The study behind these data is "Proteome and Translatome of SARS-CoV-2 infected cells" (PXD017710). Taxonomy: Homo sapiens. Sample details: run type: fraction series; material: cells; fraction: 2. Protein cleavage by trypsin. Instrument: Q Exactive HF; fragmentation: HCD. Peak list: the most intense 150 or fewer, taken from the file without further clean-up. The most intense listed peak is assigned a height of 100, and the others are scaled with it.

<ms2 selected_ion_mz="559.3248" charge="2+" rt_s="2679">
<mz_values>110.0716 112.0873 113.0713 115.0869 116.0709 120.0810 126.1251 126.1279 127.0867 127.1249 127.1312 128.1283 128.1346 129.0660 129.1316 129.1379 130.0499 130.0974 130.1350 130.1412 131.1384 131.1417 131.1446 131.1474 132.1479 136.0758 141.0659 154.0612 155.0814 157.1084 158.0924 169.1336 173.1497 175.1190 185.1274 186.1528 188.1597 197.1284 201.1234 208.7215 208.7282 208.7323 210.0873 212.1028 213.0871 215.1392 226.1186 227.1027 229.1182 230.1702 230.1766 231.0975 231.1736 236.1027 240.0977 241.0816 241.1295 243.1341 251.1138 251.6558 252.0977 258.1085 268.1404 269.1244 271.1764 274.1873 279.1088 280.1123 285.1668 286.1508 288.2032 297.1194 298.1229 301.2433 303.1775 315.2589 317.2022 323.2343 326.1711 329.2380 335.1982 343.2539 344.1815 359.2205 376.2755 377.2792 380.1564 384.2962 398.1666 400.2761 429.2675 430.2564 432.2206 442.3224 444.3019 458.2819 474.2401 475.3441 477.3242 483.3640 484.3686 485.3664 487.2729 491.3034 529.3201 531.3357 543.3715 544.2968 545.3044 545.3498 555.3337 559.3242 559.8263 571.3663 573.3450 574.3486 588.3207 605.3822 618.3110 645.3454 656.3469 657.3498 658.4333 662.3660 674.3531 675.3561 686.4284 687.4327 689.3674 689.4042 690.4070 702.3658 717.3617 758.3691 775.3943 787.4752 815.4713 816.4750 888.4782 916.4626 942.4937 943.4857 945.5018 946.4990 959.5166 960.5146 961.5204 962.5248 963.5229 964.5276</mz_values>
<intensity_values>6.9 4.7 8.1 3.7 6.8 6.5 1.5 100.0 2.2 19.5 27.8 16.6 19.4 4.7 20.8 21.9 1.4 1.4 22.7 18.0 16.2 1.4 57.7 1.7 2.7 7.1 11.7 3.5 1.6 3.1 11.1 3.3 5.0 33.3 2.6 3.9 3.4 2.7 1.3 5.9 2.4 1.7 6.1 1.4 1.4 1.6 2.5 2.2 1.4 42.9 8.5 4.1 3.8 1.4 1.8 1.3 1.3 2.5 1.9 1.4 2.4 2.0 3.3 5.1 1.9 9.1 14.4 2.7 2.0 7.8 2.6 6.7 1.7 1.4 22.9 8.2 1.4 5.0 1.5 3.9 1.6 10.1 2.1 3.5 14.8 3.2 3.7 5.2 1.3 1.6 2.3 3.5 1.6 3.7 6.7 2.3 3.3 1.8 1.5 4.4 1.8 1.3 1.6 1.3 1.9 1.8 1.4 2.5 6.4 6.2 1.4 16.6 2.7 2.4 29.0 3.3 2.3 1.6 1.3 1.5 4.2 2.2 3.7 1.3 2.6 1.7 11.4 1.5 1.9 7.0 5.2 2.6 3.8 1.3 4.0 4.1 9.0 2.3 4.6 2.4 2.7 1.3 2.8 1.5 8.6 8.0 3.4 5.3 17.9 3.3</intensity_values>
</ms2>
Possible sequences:
* [TMT6plex]-LTELEQR | 99%
Monoisotopic mass: 1116.6342 Da | Precursor error: +0.8 ppm | Matched intensity: 62% | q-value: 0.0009 | Protein match: Ankyrin repeat domain-containing protein 17 (ANKRD17, O75179) | Protein positions: 815-821 | Organism: Homo sapiens
Identified fragments:
m/z 112.0873: imm(R-NH3)
m/z 126.1251: tag reporter
m/z 126.1279: tag reporter
m/z 127.1249: tag reporter
m/z 127.1312: tag reporter
m/z 128.1283: tag reporter
m/z 128.1346: tag reporter
m/z 129.1316: tag reporter
m/z 129.1379: tag reporter
m/z 130.1350: tag reporter
m/z 130.1412: tag reporter
m/z 131.1384: tag reporter
m/z 131.1417: tag reporter
m/z 131.1446: tag reporter
m/z 131.1474: tag reporter
m/z 132.1479: tag reporter isotope
m/z 157.1084: y(1)-H2O
m/z 158.0924: y(1)-NH3
m/z 175.1190: y(1)
m/z 230.1702: whole tag
m/z 231.1736: whole tag isotope
m/z 285.1668: y(2)-H2O
m/z 286.1508: y(2)-NH3
m/z 303.1775: y(2)
m/z 315.2589: a(1)
m/z 326.1711: TEL-H2O internal
m/z 343.2539: b(1)
m/z 344.1815: TEL internal
m/z 432.2206: y(3)
m/z 444.3019: b(2)
m/z 545.3044: y(4)
m/z 545.3498: a(3)
m/z 555.3337: b(3)-H2O
m/z 559.3242: prec++
m/z 559.8263: prec++ isotope
m/z 573.3450: b(3)
m/z 574.3486: b(3) isotope
m/z 658.4333: a(4)
m/z 674.3531: y(5)
m/z 675.3561: y(5) isotope
m/z 686.4284: b(4)
m/z 687.4327: b(4) isotope
m/z 758.3691: y(6)-NH3
m/z 775.3943: y(6)
m/z 787.4752: a(5)
m/z 815.4713: b(5)
m/z 816.4750: b(5) isotope